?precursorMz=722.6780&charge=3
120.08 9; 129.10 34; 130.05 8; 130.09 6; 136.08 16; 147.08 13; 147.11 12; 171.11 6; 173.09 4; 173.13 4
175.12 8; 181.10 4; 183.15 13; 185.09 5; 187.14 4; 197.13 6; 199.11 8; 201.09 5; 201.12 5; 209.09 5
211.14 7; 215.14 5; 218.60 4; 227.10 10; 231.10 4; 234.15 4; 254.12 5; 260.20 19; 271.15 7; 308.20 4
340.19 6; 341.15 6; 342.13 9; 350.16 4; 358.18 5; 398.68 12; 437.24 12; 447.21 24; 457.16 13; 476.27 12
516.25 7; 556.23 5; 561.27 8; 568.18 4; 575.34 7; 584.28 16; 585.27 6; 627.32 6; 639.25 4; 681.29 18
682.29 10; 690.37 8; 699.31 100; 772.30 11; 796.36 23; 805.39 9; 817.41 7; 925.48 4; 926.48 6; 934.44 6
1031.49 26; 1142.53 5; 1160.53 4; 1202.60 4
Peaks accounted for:
147.11,y1 +K
260.20,y2 +L
476.27,y4 +TD
575.34,y5 +V
690.37,y6 +D
805.39,y7 +D
934.44,y8 +E
1031.49,y9 +P
516.25,y9++
1160.53,y10 +E
271.15,b2 +NR
358.18,b3 +S
584.28,b5 +PE
699.31,b6 +D
350.16,b6++
796.36,b7 +P
398.68,b7++
447.21,b8++ +P
129.10,y1-H2O
130.09,y1-NH3
1142.53,y10-H2O
254.12,b2-NH3
681.29,b6-H2O
173.13,VT-CO internal
183.15,PI-CO internal
185.09,SP internal
199.11,PE-CO internal
201.12,VT internal
209.09,PE-H2O internal
211.14,PI internal
227.10,PE internal
308.20,PPI internal
340.19,PIE internal
342.13,PED internal
437.24,PPIE internal
457.16,PEDD internal
556.23,PEDDV internal
Candidates: {"NRSPEDPPIEPEDDVTDLK": "near certain"}
Mods: none | Calculated monoisotopic mass: 2165.0124 Da | Explained intensity: 73% | Backbone bonds with an ion: 15 of 18 | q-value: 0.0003 | Measured neutral mass: 2165.012 Da | Order taken from the database: N1-R2, P4-E5, T16-D17

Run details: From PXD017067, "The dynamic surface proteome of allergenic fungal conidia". The study profiles surface-exposed and secreted proteins of allergenic fungal conidia by trypsin shaving, comparing the Aspergillus fumigatus surface proteome across growth temperatures and germination stages, and extends the comparison to Alternaria alternata, Penicillium rubens and Cladosporium herbarum. Sample conditions: organism: Alternaria alternata; material: resting conidia. Digestion: trypsin. Spectra from Q Exactive.